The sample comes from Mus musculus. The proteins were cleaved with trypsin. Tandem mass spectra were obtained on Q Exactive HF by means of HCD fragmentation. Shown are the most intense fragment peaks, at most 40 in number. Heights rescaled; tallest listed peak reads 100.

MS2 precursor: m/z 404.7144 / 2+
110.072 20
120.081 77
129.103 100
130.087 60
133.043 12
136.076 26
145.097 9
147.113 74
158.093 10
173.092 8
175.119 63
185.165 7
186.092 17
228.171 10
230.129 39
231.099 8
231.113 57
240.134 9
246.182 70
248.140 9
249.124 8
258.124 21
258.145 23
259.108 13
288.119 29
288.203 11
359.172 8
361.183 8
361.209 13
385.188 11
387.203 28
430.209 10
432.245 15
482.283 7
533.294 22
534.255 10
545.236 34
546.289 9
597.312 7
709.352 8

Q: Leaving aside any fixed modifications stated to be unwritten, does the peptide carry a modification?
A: Modifications to report: none.

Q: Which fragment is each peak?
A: 147.11: y1 +K | 246.18: y2 +V | 361.21: y3 +D | 432.25: y4 +A | 533.29: y5 +T | 129.10: y1-H2O | 130.09: y1-NH3 | 228.17: y2-H2O | 258.15: y5-H2O++ | 258.12: b2-H2O | 259.11: b2-NH3 | 359.17: b3-H2O | 430.21: b4-H2O | 545.24: b5-H2O | 248.14: a2 | 145.10: internal TA-CO | 173.09: internal TA | 231.11: internal FT-H2O | 249.12: internal FT | 288.12: internal TAD | 120.08: immonium F

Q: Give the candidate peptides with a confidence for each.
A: QFTADVK [0.99]

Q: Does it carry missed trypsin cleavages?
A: None were missed.

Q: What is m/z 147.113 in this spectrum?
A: Identity of m/z 147.113: y1 - the last residue (K), charge 1+.